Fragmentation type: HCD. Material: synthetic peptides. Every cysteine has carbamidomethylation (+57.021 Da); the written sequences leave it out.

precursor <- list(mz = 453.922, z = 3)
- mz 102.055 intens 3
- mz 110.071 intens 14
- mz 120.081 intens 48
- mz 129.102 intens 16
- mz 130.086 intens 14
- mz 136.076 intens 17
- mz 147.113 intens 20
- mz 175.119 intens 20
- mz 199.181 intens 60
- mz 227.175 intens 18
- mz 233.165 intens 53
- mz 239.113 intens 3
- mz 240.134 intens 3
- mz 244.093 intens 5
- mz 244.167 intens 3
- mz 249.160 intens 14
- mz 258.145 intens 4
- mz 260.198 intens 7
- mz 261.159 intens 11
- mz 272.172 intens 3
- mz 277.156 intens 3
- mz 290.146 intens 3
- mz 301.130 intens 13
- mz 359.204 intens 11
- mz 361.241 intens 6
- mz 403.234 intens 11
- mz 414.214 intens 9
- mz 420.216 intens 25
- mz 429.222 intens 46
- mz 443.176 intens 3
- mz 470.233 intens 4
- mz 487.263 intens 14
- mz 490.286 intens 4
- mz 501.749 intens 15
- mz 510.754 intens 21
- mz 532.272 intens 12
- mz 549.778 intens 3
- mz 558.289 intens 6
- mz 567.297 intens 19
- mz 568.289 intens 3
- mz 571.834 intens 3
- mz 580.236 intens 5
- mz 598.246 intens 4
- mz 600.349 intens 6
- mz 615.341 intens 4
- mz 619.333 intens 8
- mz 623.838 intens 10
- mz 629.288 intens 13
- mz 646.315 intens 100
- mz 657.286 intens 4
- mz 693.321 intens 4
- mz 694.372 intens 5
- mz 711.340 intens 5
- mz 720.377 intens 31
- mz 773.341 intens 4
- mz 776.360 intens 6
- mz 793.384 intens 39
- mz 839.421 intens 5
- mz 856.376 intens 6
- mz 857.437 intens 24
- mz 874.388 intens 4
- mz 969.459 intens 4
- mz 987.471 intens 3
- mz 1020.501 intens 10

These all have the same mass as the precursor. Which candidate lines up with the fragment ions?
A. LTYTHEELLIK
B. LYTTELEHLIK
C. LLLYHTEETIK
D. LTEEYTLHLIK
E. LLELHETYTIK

Selected: C, LLLYHTEETIK. Matching the b and y ions to the spectrum gives 5 for A, 5 for B, 13 for C, 4 for D and 6 for E.

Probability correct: 99%
Identified fragments: {"102.06": "imm. E", "110.07": "imm. H", "129.10": "y1-H2O", "130.09": "y1-NH3", "136.08": "imm. Y", "147.11": "y1", "199.18": "a2", "227.18": "b2", "239.11": "int(HT)", "249.16": "int(LY-CO)", "260.20": "y2", "277.16": "int(LY)", "301.13": "int(YH)", "361.24": "y3", "414.21": "int(LYH)", "420.22": "y7-H2O++", "429.22": "y7++", "490.29": "y4", "501.75": "y8-H2O++", "510.75": "y8++", "558.29": "y9-H2O++", "567.30": "y9++", "619.33": "y5", "623.84": "y10++", "720.38": "y6", "839.42": "y7-H2O", "857.44": "y7", "1020.50": "y8"}